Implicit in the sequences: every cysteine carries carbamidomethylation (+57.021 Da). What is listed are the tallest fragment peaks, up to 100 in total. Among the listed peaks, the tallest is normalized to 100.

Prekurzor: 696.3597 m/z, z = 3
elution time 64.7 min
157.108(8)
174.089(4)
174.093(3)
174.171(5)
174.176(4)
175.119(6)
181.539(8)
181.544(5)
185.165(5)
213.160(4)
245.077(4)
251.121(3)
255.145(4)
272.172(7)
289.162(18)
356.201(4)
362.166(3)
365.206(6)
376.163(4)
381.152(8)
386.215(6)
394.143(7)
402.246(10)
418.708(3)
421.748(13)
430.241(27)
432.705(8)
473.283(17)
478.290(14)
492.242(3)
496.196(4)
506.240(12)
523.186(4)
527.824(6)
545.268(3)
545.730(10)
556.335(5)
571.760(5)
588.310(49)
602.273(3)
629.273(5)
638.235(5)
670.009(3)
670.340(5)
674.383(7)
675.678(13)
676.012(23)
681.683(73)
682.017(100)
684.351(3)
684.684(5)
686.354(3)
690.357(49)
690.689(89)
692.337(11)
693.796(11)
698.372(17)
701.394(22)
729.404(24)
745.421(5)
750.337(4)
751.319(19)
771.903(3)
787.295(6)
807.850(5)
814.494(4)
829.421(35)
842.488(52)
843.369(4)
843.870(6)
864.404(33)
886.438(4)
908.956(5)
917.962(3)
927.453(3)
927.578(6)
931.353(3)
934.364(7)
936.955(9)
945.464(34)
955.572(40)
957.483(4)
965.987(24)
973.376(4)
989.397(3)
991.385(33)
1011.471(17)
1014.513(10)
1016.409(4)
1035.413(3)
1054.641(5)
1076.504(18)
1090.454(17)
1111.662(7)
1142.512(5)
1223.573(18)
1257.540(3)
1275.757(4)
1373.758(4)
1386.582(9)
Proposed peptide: RPFGISALIVGFDFDGTPR with a sodium ion in place of a proton (+21.982 Da) (unlocalised) 90%
From protein: Proteasome subunit alpha type-7 (PSMA7, O14818)
Position in protein: 125-143
Neutral mass: 2086.057 Da
Peak identities: 690.69 prec-NH3^3+, 842.49 b(8), 690.36 prec-H2O^3+, 955.57 b(9), 829.42 b(15)^2+, 430.24 y(4), 965.99 y(18)^2+, 729.40 b(7), 698.37 b(13)^2+, 478.29 b(9)^2+, 421.75 b(8)^2+, 692.34 y(6), 157.11 y(1)-H2O, 272.17 y(2), 1111.66 b(11), 365.21 b(7)^2+, 927.58 a(9), 527.82 b(10)^2+, 175.12 y(1), 908.96 y(17)-NH3^2+, 556.34 b(11)^2+, 1054.64 b(10), 814.49 a(8), 356.20 b(7)-H2O^2+, 957.48 y(18)-NH3^2+, 1016.41 y(9)-NH3, 255.15 y(2)-NH3, 545.27 y(5), 771.90 b(14)^2+

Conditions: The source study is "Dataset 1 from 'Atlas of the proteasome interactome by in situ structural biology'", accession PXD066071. The sample analysed here came from Homo sapiens. Cells crosslinked with SDA and UV, streptavidin pull-down, TEV elution, digestion; peptides fractionated by size exclusion (Superdex 30) then SCX; Orbitrap Eclipse, BoxCar acquisition, optional FAIMS. Experimental condition: treatment: in situ SDA crosslinking with UV; fraction: SEC fraction 7. Protease: trypsin. Data acquired on Orbitrap Eclipse.